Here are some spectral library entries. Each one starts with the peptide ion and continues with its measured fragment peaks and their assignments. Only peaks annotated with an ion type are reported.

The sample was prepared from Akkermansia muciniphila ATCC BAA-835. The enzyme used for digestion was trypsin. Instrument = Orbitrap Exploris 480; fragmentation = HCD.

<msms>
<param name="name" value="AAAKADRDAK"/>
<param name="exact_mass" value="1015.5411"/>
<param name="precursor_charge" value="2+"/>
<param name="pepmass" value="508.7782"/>
<msms>
<Peak mz="115.087" height="27.2" assignment="a2"/>
<Peak mz="129.102" height="70.2" assignment="y1-H2O"/>
<Peak mz="129.114" height="5.6" assignment="R immonium"/>
<Peak mz="130.087" height="6.7" assignment="y1-NH3"/>
<Peak mz="143.082" height="40.6" assignment="b2"/>
<Peak mz="147.113" height="7.8" assignment="y1"/>
<Peak mz="200.140" height="23.9" assignment="y2-H2O"/>
<Peak mz="214.119" height="7.7" assignment="b3"/>
<Peak mz="218.150" height="38.2" assignment="y2"/>
<Peak mz="393.215" height="5.3" assignment="y7-H2O++"/>
<Peak mz="400.205" height="8.2" assignment="b8++"/>
<Peak mz="402.224" height="34.8" assignment="y7++"/>
<Peak mz="413.247" height="4.6" assignment="b5"/>
<Peak mz="428.734" height="6.2" assignment="y8-H2O++"/>
<Peak mz="437.741" height="66.7" assignment="y8++"/>
<Peak mz="473.260" height="39.5" assignment="y9++"/>
<Peak mz="489.277" height="14.8" assignment="y4"/>
<Peak mz="499.773" height="25.8" assignment="precursor-H2O++"/>
<Peak mz="500.266" height="21.6" assignment="precursor-NH3++"/>
<Peak mz="528.277" height="3.1" assignment="b6"/>
<Peak mz="586.292" height="3.5" assignment="y5-H2O"/>
<Peak mz="604.301" height="21.9" assignment="y5"/>
<Peak mz="657.331" height="22.1" assignment="y6-H2O"/>
<Peak mz="675.343" height="100.0" assignment="y6"/>
<Peak mz="785.429" height="3.7" assignment="y7-H2O"/>
<Peak mz="799.406" height="45.6" assignment="b8"/>
<Peak mz="803.438" height="40.3" assignment="y7"/>
<Peak mz="842.453" height="6.8" assignment="a9"/>
<Peak mz="857.443" height="3.2" assignment="y8-NH3"/>
<Peak mz="870.437" height="11.8" assignment="b9"/>
<Peak mz="874.471" height="30.9" assignment="y8"/>
</msms>
</msms>
Posterior probability: 0.99